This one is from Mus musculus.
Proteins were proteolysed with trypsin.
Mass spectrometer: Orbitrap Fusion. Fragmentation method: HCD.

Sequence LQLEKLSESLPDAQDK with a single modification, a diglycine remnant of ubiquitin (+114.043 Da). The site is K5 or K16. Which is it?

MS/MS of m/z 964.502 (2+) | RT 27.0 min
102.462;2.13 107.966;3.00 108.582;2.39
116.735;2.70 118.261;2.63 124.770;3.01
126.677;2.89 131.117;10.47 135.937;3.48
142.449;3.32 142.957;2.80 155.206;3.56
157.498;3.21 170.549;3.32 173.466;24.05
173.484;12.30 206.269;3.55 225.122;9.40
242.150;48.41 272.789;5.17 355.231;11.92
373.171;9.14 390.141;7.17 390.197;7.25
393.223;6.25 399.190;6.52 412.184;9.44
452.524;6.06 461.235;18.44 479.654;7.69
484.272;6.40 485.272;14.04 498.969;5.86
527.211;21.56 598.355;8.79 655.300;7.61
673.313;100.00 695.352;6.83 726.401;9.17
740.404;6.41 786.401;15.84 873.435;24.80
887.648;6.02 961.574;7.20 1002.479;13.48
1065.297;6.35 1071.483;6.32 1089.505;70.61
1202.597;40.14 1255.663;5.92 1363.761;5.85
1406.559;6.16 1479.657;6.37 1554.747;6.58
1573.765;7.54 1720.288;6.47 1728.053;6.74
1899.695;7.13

Judged by y6 at 673.313, y10 at 1089.505 and y11 at 1202.597, the fit is to K5 and not to K16. LQLEK(gg)LSESLPDAQDK, modified at K5.

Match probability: 99%
Fragment ions: 225.122 = b2-NH3, 242.150 = b2, 355.231 = b3, 373.171 = y3-NH3, 390.197 = y3, 412.184 = int PDAQ, 461.235 = y4, 484.272 = b4, 485.272 = int LEK(gg), 527.211 = int PDAQD, 598.355 = int LEK(gg)L, 655.300 = y6-H2O, 673.313 = y6, 726.401 = b5, 786.401 = y7, 873.435 = y8, 1002.479 = y9, 1071.483 = y10-H2O, 1089.505 = y10, 1202.597 = y11, 1573.765 = y13